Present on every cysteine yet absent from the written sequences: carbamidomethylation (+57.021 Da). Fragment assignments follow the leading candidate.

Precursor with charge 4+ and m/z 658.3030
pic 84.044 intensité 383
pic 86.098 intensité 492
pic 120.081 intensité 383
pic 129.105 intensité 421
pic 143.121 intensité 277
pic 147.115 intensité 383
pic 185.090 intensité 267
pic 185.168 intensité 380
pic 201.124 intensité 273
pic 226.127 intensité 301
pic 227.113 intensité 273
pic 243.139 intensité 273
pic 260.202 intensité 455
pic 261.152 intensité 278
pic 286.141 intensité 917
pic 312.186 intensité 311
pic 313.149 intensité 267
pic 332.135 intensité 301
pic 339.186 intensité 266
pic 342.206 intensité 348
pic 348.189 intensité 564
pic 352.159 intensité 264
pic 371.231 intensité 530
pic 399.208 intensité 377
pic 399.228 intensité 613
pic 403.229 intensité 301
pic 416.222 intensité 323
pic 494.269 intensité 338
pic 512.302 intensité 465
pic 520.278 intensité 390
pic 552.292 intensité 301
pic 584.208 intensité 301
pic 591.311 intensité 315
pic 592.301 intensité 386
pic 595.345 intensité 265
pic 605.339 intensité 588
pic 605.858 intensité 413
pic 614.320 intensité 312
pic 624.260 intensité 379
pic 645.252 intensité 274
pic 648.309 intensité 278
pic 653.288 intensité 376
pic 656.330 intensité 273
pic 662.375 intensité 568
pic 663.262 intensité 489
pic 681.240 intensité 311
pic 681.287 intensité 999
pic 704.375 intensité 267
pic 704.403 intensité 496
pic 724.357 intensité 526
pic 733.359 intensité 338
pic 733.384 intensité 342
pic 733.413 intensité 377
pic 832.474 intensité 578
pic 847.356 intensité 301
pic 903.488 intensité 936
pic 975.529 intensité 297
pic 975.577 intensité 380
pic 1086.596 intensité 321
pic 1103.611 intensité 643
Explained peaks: {"y1 +K": 147.12, "y3 +GG": 261.15, "y4 +S": 348.19, "y6 +TA": 520.28, "y7 +A": 591.31, "y9 +AA": 733.38, "y11 +AV": 903.49, "b9": 624.26, "b10-H2O": 663.26, "b10-H2O^2": 332.14, "b12-H2O": 847.36, "int. GPSA": 313.15, "imm(F)": 120.08}
Putative peptide: HGGGGGGGSGPSAGSGGGGFGGSAAVAAATASGGK, probability 60%

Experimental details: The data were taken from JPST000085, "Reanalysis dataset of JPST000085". The sample derives from Homo sapiens. The sample: strain: 585A1 induced pluripotent stem cell line; material: cells. Digestion: trypsin. Instrument of acquisition: TripleTOF 5600.